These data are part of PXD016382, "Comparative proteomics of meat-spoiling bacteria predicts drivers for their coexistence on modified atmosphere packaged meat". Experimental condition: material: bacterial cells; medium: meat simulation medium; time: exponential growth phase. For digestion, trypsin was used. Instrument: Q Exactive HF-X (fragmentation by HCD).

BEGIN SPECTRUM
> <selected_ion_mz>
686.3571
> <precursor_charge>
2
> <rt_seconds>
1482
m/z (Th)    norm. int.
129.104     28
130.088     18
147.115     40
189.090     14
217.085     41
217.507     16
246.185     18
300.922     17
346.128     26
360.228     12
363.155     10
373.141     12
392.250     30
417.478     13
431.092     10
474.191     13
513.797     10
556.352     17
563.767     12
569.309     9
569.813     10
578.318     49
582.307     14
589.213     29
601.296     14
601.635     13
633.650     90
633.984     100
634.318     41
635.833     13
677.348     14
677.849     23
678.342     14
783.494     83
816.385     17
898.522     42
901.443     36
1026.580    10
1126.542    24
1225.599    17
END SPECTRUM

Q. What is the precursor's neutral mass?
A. Neutral mass = 2 × (m/z − 1.00728) = 1370.700 Da.

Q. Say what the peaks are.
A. {"y7": 783.49, "y10^2+": 578.32, "y8": 898.52, "b2": 217.09, "y1": 147.12, "y7^2+": 392.25, "b5": 589.21, "y1-H2O": 129.10, "b3": 346.13, "parent-NH3^2+": 677.85, "y1-NH3": 130.09, "y2": 246.19, "b11": 1225.60, "y5": 556.35, "parent-H2O^2+": 677.35, "a2": 189.09, "b4": 474.19, "y11^2+": 635.83, "y3": 360.23, "b10^2+": 563.77, "DEQ internal": 373.14, "y9^2+": 513.80, "y9": 1026.58, "y10-H2O^2+ iso1": 569.81, "y10-H2O^2+": 569.31}

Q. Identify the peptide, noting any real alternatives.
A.
1. TDEQN(deam)ARPVNVK (almost certain)

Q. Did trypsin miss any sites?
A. None.